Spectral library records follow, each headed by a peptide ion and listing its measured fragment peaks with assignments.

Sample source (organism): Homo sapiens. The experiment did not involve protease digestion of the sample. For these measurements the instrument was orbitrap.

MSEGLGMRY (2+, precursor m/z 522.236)
84.045: 6 "imm. E-18";
84.081: 20;
86.097: 36 "imm. L/I";
101.071: 2;
102.055: 11 "imm. E";
104.053: 72 "imm. M";
110.072: 15;
115.087: 2;
120.081: 9;
129.102: 20;
136.076: 19 "imm. Y";
143.117: 2;
146.063: 20;
165.054: 2;
166.086: 4;
182.080: 8 "y1";
189.087: 6 "int. SE-28";
191.085: 32 "a2";
199.072: 3 "int. SE-18";
201.069: 11 "b2-18";
217.082: 5 "int. SE";
218.060: 7;
219.080: 17 "b2";
239.113: 2;
240.134: 4;
250.165: 2;
254.149: 2;
267.134: 2;
274.103: 9 "int. SEG";
321.155: 6 "y2-17";
330.111: 8 "b3-18";
338.181: 4 "y2";
344.218: 2;
363.182: 6;
386.180: 6;
404.193: 2 "y7-18^2+";
405.142: 4 "b4";
433.770: 5;
442.282: 10;
469.221: 6 "y3";
497.313: 3;
526.243: 64 "y4";
526.323: 2;
533.286: 6;
639.318: 15;
639.434: 2;
640.332: 3;
644.316: 3;
662.329: 3;
670.389: 2;
696.348: 90 "y6";
749.361: 7;
768.435: 3;
786.449: 3;
797.467: 3;
798.468: 3;
807.379: 5 "y7-18";
825.390: 69 "y7";
894.407: 6 "y8-18";
895.393: 2 "y8-17";
897.477: 3;
912.424: 100 "y8";
922.412: 2;
1042.637: 17
Confidence: near certain, 99%

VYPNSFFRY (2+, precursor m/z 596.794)
84.043: 3;
84.081: 4;
86.097: 24;
87.056: 1 "imm. N";
91.055: 2;
101.071: 1;
102.055: 4;
104.053: 1;
110.071: 9;
120.081: 17 "imm. F";
129.102: 8;
136.075: 61 "imm. Y";
165.054: 3;
166.086: 2;
173.129: 1;
182.081: 4 "y1";
184.108: 4 "int. PN-28";
197.129: 1;
201.121: 1;
212.103: 10 "int. PN";
218.889: 1;
218.915: 3;
235.144: 34 "a2";
247.107: 2;
261.659: 1;
263.138: 8 "b2";
299.133: 2 "int. PNS";
321.154: 1 "y2-17";
333.155: 5;
338.181: 2 "y2";
356.070: 1;
384.196: 2;
401.181: 2;
456.724: 3 "y7-18^2+";
466.228: 1;
485.250: 10 "y3";
487.830: 1;
504.125: 2;
556.285: 1;
632.315: 9 "y4";
719.350: 32 "y5";
732.347: 2;
745.978: 2;
749.374: 1 "int. PNSFFR";
760.360: 2;
767.379: 6;
798.345: 2;
815.377: 2 "y6-18";
816.366: 7 "y6-17";
833.391: 40 "y6";
913.414: 14 "y7-17";
930.444: 100 "y7";
934.552: 2
Confidence: near certain, 99%